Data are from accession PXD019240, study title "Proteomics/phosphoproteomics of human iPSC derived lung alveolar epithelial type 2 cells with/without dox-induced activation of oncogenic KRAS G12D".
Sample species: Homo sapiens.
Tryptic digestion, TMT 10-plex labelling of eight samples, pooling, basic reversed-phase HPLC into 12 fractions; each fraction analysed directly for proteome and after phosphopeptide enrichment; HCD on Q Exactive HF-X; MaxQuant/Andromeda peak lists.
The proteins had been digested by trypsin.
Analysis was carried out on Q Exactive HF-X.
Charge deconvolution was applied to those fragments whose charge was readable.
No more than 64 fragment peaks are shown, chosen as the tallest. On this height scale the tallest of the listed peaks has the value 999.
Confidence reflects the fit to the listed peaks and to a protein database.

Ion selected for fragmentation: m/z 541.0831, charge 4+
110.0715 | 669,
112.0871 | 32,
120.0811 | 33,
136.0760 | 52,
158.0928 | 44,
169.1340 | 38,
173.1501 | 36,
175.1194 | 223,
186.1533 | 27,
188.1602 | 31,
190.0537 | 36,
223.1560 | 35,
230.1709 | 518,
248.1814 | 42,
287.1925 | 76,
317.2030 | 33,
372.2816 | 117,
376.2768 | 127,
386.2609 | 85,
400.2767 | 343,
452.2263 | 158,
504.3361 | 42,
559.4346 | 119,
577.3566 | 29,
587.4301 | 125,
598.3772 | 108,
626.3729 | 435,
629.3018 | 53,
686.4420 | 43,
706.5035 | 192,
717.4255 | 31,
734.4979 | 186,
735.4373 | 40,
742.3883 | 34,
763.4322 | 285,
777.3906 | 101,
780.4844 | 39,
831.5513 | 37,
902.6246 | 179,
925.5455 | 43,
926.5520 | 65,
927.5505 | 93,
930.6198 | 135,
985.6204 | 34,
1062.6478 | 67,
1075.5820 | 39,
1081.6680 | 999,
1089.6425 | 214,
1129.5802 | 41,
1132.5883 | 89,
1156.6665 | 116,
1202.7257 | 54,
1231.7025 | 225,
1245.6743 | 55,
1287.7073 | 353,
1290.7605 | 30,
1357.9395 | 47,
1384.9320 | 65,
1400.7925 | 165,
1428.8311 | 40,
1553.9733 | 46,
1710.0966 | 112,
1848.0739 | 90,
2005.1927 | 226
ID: [TMT6plex]-K[TMT6plex]FPVPK[TMT6plex]PIDYNR (confidence 0.99)
Mods: a TMT 6/10/11-plex tag on the N-terminus, a TMT 6/10/11-plex tag on K1 and a TMT 6/10/11-plex tag on K6
Chemical formula: C94[13C]12H168N21[15N]3O23
Calculated monoisotopic mass: 2160.3028 Da
Mass error: +0.2 ppm
Explained intensity: 31%
Backbone bonds with an ion: 7 of 11
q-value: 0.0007
Protein: Serine/threonine-protein kinase RIO2 (RIOK2, Q9BVS4)
Residues: 172-183
Measured neutral mass: 2160.303 Da
Residues the ladder does not order: P5-K6, P7-D9, Y10-N11
Matched peaks: 175.1194 [y1], 452.2263 [y3], 777.3906 [y6], 1231.7025 [y8], 587.4301 [b1], 734.4979 [b2], 831.5513 [b3], 930.6198 [b4], 1384.9320 [b6], 1710.0966 [b9], 158.0928 [y1-NH3], 559.4346 [a1], 706.5035 [a2], 902.6246 [a4], 780.4844 [internal-PK[TMT6plex]PID], 112.0871 [Imm-R-NH3], 120.0811 [Imm-F], 136.0760 [Imm-Y], 230.1709 [cleaved tag]